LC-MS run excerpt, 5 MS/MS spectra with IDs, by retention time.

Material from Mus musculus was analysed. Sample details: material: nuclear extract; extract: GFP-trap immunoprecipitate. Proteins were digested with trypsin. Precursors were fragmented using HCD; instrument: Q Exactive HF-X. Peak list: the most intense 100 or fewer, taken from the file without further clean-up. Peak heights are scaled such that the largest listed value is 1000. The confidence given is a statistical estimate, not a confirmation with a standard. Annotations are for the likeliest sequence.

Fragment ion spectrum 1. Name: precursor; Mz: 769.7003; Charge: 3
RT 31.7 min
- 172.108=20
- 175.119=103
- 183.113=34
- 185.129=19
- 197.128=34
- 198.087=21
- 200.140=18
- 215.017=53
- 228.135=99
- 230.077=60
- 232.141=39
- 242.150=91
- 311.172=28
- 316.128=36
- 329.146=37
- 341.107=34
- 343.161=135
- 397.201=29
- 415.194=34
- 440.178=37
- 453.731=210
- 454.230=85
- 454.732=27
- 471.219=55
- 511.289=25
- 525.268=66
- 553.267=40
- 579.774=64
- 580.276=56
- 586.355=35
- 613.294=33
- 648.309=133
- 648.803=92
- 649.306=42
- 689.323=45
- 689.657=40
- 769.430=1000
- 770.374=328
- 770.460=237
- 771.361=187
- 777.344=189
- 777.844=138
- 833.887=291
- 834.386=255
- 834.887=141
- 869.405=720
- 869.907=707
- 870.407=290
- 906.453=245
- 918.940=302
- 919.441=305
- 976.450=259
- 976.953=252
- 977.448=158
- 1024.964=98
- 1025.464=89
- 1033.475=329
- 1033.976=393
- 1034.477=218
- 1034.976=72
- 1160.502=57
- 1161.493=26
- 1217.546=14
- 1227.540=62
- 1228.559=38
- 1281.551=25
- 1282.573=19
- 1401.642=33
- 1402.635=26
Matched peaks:
- y14++, 869.405
- y14++ 13C, 869.907
- y17++ 13C, 1033.976
- y17++, 1033.475
- y15++ 13C, 919.441
- y15++, 918.940
- y13++, 833.887
- y14++ 13C2, 870.407
- y16++, 976.450
- y13++ 13C, 834.386
- y16++ 13C, 976.953
- y7, 906.453
- y17++ 13C2, 1034.477
- y7++, 453.731
- y12++, 777.344
- y16++ 13C2, 977.448
- y13++ 13C2, 834.887
- y12++ 13C, 777.844
- internal-LND, 343.161
- y10++, 648.309
- y1, 175.119
- internal-LN, 228.135
- y17-NH3++, 1024.964
- b3, 242.150
- y17-NH3++ 13C, 1025.464
- y7++ 13C, 454.230
- y17++ 13C3, 1034.976
- y9++, 579.774
- internal-ND, 230.077
- y9++ 13C, 580.276
- b5, 471.219
- y17+++, 689.323
- b6-NH3, 553.267
- y17+++ 13C, 689.657
- internal-NDV, 329.146
- b13, 1401.642
- y7++ 13C2, 454.732
- b13 13C, 1402.635
- internal-AL, 185.129
- internal-LN-CO, 200.140
Suggested sequence: GALNDVALEEHHDYPNRSNR
Posterior probability: 99%
Chemical formula: C96H147N33O34; Mass error: +0.1 ppm; Bond coverage: 10 of 19; Protein's organism: Mus musculus; Residues the ladder does not order: G1-L3, H12-D13, Y14-N19

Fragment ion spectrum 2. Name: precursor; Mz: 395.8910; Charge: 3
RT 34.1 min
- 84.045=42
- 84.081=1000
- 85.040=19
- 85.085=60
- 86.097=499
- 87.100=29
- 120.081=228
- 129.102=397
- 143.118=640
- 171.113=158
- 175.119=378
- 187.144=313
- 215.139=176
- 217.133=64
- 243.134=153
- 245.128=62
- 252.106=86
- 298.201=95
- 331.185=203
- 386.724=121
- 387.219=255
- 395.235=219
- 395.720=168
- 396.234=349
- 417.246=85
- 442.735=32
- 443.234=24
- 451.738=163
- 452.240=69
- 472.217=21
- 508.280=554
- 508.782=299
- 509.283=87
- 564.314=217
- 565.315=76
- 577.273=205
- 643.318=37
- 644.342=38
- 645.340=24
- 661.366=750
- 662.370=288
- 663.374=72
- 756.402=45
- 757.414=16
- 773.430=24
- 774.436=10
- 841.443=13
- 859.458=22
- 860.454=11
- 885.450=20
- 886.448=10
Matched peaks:
- a2, 143.118
- y8++, 508.280
- Imm-L/I, 86.097
- y1, 175.119
- y8++ 13C, 508.782
- y6++, 387.219
- y7++, 451.738
- b2, 171.113
- y8++ 13C2, 509.283
- y7++ 13C, 452.240
- y6-NH3, 756.402
- Imm-E-H2O, 84.045
- y5-NH3, 643.318
- y7-H2O++, 442.735
- Imm-L/I 13C, 87.100
- y6, 773.430
- y7-H2O++ 13C, 443.234
- y7-NH3, 885.450
- y6 13C, 774.436
- y7-NH3 13C, 886.448
Suggested sequence: AVLELEAERR
Posterior probability: 90%
Chemical formula: C50H88N16O17; Mass error: -0.1 ppm; Bond coverage: 4 of 9; Protein's organism: Mus musculus; Residues the ladder does not order: A1-V2, L5-R9

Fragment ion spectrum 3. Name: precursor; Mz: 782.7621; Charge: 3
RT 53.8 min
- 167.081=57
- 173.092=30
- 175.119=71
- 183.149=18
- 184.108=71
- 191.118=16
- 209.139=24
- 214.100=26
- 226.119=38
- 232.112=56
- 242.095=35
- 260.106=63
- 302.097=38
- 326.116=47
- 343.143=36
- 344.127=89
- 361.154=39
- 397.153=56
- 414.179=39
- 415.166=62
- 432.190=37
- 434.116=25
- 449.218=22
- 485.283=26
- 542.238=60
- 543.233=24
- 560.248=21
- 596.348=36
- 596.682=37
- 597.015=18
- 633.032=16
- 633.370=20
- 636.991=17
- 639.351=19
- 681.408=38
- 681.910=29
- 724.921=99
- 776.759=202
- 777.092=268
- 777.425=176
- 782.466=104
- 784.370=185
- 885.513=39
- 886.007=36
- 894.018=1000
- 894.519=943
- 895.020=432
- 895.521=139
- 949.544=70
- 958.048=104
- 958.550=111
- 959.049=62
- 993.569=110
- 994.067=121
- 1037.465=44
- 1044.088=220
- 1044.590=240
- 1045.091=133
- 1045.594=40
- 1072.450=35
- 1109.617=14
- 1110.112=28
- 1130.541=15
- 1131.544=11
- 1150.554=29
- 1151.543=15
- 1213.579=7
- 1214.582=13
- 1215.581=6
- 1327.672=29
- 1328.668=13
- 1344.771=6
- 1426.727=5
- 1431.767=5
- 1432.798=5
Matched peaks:
- y16++, 894.018
- y16++ 13C, 894.519
- y16++ 13C2, 895.020
- prec-H2O+++ 13C, 777.092
- y19++ 13C, 1044.590
- y19++, 1044.088
- prec-H2O+++, 776.759
- prec-H2O+++ 13C2, 777.425
- y16++ 13C3, 895.521
- y19++ 13C2, 1045.091
- y18++ 13C, 994.067
- y17++ 13C, 958.550
- y18++, 993.569
- y17++, 958.048
- y13++, 724.921
- b3-NH3, 344.127
- y1, 175.119
- y17-NH3++, 949.544
- b2, 260.106
- y17++ 13C2, 959.049
- b4-NH3, 415.166
- b5-H2O, 542.238
- a2, 232.112
- y19++ 13C3, 1045.594
- y16-NH3++, 885.513
- b4-H2O, 414.179
- b3, 361.154
- internal-QP, 226.119
- y12++, 681.408
- b4, 432.190
- y5-H2O, 596.348
- b3-H2O, 343.143
- y16-NH3++ 13C, 886.007
- b2-H2O, 242.095
- internal-TA, 173.092
- y12++ 13C, 681.910
- y20++ 13C, 1110.112
- b5, 560.248
- y20++, 1109.617
- y12-NH3, 1344.771
Suggested sequence: QMTAQPQLSGPVIRQPPTLQR
Posterior probability: 90%
Chemical formula: C101H172N32O30S; Mass error: +0.3 ppm; Bond coverage: 8 of 20; Protein's organism: Mus musculus; Residues the ladder does not order: P6-L8, G10-Q20

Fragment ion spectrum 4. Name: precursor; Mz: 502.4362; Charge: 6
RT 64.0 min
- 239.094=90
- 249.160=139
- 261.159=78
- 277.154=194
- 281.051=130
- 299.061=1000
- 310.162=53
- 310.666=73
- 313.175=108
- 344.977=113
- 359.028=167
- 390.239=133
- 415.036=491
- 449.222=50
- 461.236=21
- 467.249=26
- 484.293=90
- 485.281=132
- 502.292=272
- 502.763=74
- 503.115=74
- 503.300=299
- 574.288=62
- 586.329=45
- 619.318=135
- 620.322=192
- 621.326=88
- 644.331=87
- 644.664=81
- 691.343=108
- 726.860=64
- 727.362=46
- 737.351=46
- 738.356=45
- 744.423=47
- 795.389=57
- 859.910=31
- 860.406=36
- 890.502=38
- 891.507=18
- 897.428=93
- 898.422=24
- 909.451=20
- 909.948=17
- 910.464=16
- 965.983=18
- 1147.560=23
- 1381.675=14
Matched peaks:
- b2, 277.154
- a2, 249.160
- b3, 390.239
- y11++, 691.343
- y7, 897.428
- y16+++, 644.331
- y16+++ 13C, 644.664
- y12++, 726.860
- y9++, 574.288
- y13++, 795.389
- y7++, 449.222
- internal-PHHIHD, 737.351
- y12++ 13C, 727.362
- y14++ 13C, 860.406
- y14++, 859.910
- y9, 1147.560
- y11+++, 461.236
- y15++, 909.451
- y16++, 965.983
- y15++ 13C, 909.948
- y11, 1381.675
Suggested sequence: IYLLQYATLLVEHAPHHIHDNNKNR
Posterior probability: 90%
Chemical formula: C136H209N41O37; Mass error: +0.1 ppm; Bond coverage: 10 of 24; Protein's organism: Mus musculus; Residues the ladder does not order: I1-Y2, L4-L9, P15-H16, H17-I18, H19-R25

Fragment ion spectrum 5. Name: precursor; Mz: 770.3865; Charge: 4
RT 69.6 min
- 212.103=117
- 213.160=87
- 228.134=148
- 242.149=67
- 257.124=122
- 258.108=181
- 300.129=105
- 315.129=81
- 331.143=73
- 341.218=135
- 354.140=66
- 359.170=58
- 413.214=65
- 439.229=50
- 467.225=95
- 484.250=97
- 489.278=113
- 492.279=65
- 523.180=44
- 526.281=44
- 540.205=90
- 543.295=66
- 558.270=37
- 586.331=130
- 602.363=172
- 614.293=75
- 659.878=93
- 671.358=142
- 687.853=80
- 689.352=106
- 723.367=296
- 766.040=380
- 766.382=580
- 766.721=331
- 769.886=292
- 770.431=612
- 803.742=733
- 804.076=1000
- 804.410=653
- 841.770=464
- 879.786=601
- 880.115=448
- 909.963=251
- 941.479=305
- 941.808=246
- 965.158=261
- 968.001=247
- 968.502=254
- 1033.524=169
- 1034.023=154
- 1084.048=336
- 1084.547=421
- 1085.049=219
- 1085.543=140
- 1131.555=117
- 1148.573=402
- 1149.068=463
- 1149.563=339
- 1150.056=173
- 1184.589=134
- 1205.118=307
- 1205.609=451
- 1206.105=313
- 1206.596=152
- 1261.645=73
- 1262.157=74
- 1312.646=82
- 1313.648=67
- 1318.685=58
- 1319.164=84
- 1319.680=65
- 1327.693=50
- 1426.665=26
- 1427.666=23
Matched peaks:
- y21+++ 13C, 804.076
- y21+++, 803.742
- y21+++ 13C2, 804.410
- y20++ 13C, 1149.068
- y21++ 13C, 1205.609
- y19++ 13C, 1084.547
- y20++, 1148.573
- y20+++, 766.040
- y20++ 13C2, 1149.563
- y19++, 1084.048
- y21++ 13C2, 1206.105
- y21++, 1205.118
- y17++ 13C, 968.502
- y17++, 968.001
- y19++ 13C2, 1085.049
- b3, 258.108
- y20++ 13C3, 1150.056
- y5, 602.363
- y18++, 1033.524
- y18++ 13C, 1034.023
- y21++ 13C3, 1206.596
- internal-NL, 228.134
- y19++ 13C3, 1085.543
- internal-NLL, 341.218
- internal-AGQ, 257.124
- y4, 489.278
- y18+++, 689.352
- internal-GQN, 300.129
- b6-NH3, 540.205
- b4, 315.129
- y22++ 13C, 1262.157
- y22++, 1261.645
- y8++, 492.279
- internal-GQNL, 413.214
- y23++, 1318.685
Suggested sequence: GEAGQNLLETMAHDRLSQSGHMLLNLSR
Posterior probability: 90%
Chemical formula: C127H212N42O43S2; Mass error: +1.1 ppm; Bond coverage: 12 of 27; Protein's organism: Mus musculus; Residues the ladder does not order: G1-A3, A12-G20, H21-L23, N25-R28